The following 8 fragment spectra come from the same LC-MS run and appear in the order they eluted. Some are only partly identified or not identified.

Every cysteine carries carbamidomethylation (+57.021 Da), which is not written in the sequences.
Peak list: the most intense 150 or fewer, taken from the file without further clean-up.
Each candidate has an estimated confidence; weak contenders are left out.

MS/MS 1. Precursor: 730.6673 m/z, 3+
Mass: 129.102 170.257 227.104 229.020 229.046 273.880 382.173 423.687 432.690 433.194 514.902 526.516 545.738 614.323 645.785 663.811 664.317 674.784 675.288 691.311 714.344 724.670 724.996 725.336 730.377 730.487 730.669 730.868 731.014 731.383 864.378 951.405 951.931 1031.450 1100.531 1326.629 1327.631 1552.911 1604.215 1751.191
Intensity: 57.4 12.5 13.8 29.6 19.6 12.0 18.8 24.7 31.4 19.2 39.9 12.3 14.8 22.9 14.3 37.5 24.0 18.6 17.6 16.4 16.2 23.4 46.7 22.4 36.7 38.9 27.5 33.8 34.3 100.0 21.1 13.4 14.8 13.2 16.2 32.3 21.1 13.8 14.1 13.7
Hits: {"KCHAEHTPEEEIDHTGAKT": 0.90}
Annotation:
internal PE	227.10
b6^2+	382.17
b7-H2O^2+	423.69
b7^2+	432.69
b7^2+ isotope	433.19
b9^2+	545.74
y6	614.32
y12^2+	663.81
y12^2+ isotope	664.32
b11^2+	674.78
b11^2+ isotope	675.29
y13^2+	714.34
precursor-H2O^3+	724.67
precursor-NH3^3+	725.00
precursor-NH3^3+ isotope	725.34
precursor^3+	730.67
b7	864.38
y18^2+	1031.45
y10	1100.53
y12	1326.63
y12 isotope	1327.63

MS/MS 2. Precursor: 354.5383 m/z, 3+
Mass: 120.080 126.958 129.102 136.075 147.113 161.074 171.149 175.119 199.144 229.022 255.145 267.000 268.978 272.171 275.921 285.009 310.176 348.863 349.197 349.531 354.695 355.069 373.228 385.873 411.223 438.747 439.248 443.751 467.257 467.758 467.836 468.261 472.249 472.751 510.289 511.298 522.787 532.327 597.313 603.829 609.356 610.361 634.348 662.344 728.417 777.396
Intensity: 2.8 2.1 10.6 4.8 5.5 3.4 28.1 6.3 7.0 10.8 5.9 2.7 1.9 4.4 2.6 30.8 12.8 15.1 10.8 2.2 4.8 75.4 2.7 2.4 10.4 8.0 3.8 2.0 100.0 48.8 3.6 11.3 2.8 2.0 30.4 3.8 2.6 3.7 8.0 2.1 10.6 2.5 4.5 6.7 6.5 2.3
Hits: {"KGMGRFIPR": 0.99}
Annotation:
imm F	120.08
y1	175.12
y2-NH3	255.15
y2	272.17
precursor-NH3^3+	348.86
precursor-NH3^3+ isotope	349.20
precursor-NH3^3+ 2nd isotope	349.53
y6^2+	373.23
y7^2+	438.75
y7^2+ isotope	439.25
y8^2+	467.26
y8^2+ isotope	467.76
y8^2+ 2nd isotope	468.26
y4	532.33
y6-NH3	728.42

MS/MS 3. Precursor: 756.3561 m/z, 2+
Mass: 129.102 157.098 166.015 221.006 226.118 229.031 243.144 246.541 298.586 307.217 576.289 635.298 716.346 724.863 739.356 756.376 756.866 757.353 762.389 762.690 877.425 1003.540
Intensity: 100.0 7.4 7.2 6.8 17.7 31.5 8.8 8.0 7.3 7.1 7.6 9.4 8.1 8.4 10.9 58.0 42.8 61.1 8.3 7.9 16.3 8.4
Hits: {"KLM[+15.9949]IEMDGTENKS": 0.45, "KLMIEM[+15.9949]DGTENKS": 0.15}
These differ only in where the modification sits.
Annotation, assuming the first:
y6	635.30
b6	762.39
b7	877.43

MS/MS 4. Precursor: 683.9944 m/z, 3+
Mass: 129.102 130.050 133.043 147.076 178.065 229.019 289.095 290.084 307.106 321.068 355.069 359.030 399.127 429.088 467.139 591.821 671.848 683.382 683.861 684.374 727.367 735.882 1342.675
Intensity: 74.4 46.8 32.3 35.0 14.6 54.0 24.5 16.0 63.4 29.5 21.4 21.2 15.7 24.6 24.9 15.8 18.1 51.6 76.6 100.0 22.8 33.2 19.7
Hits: {"KNKDVLQAETSQQLCCQ": 0.90}
Annotation:
y1-NH3	130.05
imm C(cam)	133.04
y1	147.08
y2-H2O	289.10
y2-NH3	290.08
y2	307.11
internal CC	321.07
y3	467.14
b12^2+	671.85
b13-NH3^2+	727.37
b13^2+	735.88
b12	1342.68

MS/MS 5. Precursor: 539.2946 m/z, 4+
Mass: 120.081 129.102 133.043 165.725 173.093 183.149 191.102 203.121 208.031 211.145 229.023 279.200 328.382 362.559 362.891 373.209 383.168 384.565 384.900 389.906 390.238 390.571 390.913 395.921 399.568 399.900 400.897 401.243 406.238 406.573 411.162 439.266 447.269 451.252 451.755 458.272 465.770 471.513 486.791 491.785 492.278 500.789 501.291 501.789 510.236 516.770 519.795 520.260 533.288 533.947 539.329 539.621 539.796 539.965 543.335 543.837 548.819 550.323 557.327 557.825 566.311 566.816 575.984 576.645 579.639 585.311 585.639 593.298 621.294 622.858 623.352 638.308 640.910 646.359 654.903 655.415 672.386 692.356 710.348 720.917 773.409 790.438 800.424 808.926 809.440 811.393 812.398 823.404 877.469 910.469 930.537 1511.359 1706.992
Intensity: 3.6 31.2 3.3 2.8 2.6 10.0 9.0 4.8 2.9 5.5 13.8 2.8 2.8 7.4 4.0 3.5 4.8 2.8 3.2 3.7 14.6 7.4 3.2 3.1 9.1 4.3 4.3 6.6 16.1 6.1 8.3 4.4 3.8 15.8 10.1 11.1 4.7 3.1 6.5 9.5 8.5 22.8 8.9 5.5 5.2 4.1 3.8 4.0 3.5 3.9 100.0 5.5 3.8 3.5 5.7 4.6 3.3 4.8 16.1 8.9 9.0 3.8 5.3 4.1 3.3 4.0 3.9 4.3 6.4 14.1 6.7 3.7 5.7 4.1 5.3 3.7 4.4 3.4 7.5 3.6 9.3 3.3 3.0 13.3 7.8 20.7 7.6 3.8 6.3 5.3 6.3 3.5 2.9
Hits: {"KCRSAGIKVIMVTGDHPITA": 0.99}
Annotation:
imm C(cam)	133.04
y2-H2O	173.09
y2	191.10
y4	401.24
internal TGDH	411.16
b8^2+	451.25
b8^2+ isotope	451.76
b9-H2O^2+	491.79
b9-NH3^2+	492.28
b9^2+	500.79
b9^2+ isotope	501.29
b9^2+ 2nd isotope	501.79
b10-NH3^2+	548.82
b10^2+	557.33
b10^2+ isotope	557.83
b16^3+	585.31
b11^2+	622.86
b12^2+	672.39
y7	710.35
b7	773.41
b15-NH3^2+	800.42
b15^2+	808.93
y8	811.39
y8 isotope	812.40
b16^2+	877.47
y9	910.47

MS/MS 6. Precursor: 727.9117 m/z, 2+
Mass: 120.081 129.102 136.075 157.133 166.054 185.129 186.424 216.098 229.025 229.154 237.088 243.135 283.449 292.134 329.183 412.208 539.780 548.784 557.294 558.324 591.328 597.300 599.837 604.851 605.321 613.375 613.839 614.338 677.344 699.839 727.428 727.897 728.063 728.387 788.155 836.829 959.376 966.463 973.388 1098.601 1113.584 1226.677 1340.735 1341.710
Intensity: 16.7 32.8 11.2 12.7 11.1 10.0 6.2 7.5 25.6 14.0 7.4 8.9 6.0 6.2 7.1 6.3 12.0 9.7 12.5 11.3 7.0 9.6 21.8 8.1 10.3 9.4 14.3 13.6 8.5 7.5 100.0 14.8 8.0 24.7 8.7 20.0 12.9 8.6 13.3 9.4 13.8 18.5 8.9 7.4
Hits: {"KIDQKAVDSQILP": 0.90}
Annotation:
y2	229.15
internal SQI	329.18
b10-NH3^2+	548.78
b10^2+	557.29
b11-NH3^2+	605.32
b5	613.38
b11^2+	613.84
b11^2+ isotope	614.34
y10	1098.60
b10	1113.58
b11	1226.68

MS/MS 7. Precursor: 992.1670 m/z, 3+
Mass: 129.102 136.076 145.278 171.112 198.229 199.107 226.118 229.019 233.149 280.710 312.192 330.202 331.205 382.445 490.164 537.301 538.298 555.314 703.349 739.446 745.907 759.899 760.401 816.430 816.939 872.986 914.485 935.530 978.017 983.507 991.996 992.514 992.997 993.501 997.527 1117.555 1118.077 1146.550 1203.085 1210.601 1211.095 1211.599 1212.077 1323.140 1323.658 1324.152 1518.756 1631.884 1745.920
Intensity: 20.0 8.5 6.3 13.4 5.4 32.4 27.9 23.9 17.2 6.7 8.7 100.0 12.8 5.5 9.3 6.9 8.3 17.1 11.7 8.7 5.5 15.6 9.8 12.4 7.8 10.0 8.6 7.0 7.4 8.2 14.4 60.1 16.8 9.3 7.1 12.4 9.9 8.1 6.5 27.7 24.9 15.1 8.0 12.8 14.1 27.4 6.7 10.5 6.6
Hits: {"KKPQSAVYSTGSNGILLCEAEGEPQPTI": 0.90}
Annotation:
b2^2+	129.10
imm Y	136.08
internal AV	171.11
internal PT	199.11
internal PQ	226.12
y2	233.15
y3-H2O	312.19
y3	330.20
y3 isotope	331.21
y5-H2O	537.30
y5	555.31
b14^2+	703.35
b7	739.45
b15^2+	759.90
b15^2+ isotope	760.40
b16^2+	816.43
b16^2+ isotope	816.94
b17^2+	872.99
b21^2+	1117.56
b23^2+	1210.60
b23^2+ isotope	1211.10
b23^2+ 2nd isotope	1211.60
b25^2+	1323.14
b16	1631.88

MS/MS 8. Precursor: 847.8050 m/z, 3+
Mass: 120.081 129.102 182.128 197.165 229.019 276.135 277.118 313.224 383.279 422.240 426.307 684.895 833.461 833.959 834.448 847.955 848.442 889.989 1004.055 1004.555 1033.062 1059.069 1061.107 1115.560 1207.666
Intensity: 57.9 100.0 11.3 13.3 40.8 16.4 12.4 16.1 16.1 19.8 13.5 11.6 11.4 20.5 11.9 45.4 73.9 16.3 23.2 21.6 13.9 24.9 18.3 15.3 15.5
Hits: {"KALIVEPSRELAEQTLNNIKQF": 0.90}
Annotation:
imm F	120.08
b2-H2O	182.13
y2-H2O	276.14
y2-NH3	277.12
b3	313.22
y3	422.24
b4	426.31
b15^2+	833.46
b15^2+ isotope	833.96
b18^2+	1004.06
b18^2+ isotope	1004.56

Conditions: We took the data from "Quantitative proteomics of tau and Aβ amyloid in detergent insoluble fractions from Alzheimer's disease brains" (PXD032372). Organism: Homo sapiens. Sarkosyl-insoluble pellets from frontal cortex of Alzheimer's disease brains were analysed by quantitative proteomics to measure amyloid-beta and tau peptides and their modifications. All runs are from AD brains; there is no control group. Recorded for this sample: material: frontal cortex; clinical group: Alzheimer's disease. Digestion: Lys-N. Instrument = Orbitrap Eclipse; fragmentation = HCD.